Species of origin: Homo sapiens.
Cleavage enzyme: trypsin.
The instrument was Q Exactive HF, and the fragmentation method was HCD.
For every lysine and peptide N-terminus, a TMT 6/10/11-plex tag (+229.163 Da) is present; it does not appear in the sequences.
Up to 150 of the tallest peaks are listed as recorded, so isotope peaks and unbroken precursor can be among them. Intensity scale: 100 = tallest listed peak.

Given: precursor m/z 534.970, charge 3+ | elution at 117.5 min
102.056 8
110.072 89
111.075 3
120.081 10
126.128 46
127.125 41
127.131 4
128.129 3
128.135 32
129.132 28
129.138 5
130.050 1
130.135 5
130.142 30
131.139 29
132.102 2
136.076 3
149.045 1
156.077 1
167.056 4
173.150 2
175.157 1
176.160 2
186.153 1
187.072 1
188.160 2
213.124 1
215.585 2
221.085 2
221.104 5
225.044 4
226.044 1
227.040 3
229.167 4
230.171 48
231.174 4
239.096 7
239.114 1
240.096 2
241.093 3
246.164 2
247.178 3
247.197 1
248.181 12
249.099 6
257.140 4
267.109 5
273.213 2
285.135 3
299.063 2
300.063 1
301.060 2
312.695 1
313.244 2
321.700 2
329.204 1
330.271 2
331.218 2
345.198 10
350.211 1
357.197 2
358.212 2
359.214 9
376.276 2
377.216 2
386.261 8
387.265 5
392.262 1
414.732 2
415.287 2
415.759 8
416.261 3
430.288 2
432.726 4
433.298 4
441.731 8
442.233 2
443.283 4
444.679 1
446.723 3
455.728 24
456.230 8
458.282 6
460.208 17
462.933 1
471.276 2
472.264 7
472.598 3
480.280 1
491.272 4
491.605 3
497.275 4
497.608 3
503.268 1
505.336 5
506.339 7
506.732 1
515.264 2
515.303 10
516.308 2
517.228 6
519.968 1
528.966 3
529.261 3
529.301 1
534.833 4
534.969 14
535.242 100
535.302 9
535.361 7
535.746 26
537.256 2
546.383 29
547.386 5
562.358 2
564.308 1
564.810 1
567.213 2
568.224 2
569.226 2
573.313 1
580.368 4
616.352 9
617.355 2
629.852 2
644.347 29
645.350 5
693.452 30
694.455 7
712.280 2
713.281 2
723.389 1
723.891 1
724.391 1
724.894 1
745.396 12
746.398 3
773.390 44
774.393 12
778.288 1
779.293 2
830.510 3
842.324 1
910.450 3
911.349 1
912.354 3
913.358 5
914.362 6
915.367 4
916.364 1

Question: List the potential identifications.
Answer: DLGEEHFKGL, 99%

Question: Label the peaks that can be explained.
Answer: immonium E 102.056, immonium H 110.072, immonium H isotope 111.075, immonium F 120.081, reporter 126.128, reporter 127.125, reporter 127.131, reporter 128.129, reporter 128.135, reporter 129.132, reporter 129.138, reporter 130.135, reporter 130.142, reporter 131.139, y1+ 132.102, internal GE 187.072, tag ion 230.171, tag ion isotope 231.174, internal EH-CO 239.114, internal EH-H2O 249.099, internal HF-CO 257.140, internal EH 267.109, internal HF 285.135, b1+ 345.198, internal KG 415.287, y5++ 415.759, y5++ isotope 416.261, a2+ 430.288, b6-H2O++ 446.723, b6++ 455.728, b6++ isotope 456.230, b2+ 458.282, y6-H2O++ 471.276, y6++ 480.280, internal FK 505.336, b3+ 515.303, b3+ isotope 516.308, precursor-H2O+++ 528.966, b7++ 529.261, precursor-H2O+++ isotope 529.301, precursor+++ 534.969, precursor+++ isotope 535.302, y3+ 546.383, y3+ isotope 547.386, internal FKG 562.358, y8-H2O++ 564.308, y8-H2O++ isotope 564.810, y8++ 573.313, a4+ 616.352, a4+ isotope 617.355, y9++ 629.852, b4+ 644.347, b4+ isotope 645.350, y4+ 693.452, y4+ isotope 694.455, a5+ 745.396, a5+ isotope 746.398, b5+ 773.390, b5+ isotope 774.393, y5+ 830.510, b6+ 910.450

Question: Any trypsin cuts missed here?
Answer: Cleavage was missed after K8, for a total of 1.

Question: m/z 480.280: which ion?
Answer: m/z: 480.280 | Ion: y6++ | Description: the last 6 residues (EHFKGL), charge 2+

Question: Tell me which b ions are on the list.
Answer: b1, b2, b3, b4, b5, b6 and b7.

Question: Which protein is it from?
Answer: Albumin (ALB, P02769, Bos taurus), residues 37 to 46.